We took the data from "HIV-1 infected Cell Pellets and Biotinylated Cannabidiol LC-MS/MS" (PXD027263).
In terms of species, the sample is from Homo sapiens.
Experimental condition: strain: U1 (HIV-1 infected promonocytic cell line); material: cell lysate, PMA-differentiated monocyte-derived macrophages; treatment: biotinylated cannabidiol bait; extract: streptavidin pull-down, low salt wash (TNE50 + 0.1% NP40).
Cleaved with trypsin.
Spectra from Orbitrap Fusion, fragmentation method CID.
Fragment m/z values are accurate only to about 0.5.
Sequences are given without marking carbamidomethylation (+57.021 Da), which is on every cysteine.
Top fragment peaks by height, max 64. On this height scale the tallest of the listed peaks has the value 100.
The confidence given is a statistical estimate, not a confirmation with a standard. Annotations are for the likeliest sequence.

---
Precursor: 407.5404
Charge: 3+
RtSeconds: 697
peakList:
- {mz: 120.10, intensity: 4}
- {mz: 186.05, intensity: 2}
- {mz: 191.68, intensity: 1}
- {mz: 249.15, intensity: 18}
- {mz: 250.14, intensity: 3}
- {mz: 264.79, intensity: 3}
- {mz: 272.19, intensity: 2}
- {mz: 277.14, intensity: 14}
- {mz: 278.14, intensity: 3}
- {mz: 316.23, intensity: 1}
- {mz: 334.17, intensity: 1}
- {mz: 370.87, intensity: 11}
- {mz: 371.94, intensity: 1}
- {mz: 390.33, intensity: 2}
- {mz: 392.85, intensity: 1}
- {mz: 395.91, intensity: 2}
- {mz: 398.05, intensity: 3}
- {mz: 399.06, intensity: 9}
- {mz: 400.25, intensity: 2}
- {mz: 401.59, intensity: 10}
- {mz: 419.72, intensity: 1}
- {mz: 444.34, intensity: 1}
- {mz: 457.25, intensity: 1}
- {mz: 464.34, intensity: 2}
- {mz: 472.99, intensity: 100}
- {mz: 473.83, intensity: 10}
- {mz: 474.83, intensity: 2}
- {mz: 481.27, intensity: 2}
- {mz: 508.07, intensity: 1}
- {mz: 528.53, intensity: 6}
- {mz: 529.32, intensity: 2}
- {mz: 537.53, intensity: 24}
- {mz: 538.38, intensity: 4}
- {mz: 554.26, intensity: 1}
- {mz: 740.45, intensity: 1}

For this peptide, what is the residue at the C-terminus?
That is arginine (R).

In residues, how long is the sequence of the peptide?
The peptide is 10 residues long.

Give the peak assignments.
m/z 264.79: y4^2
m/z 740.45: y6
m/z 370.87: y6^2
m/z 472.99: y8^2
m/z 537.53: y9^2
m/z 277.14: b2
m/z 249.15: a2
m/z 401.59: parent-18^3

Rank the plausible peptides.
- FEGFPDKQPR (0.99)

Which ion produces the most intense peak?
That's y8^2 at m/z 472.99, in other words the last 8 residues (GFPDKQPR), charge 2+.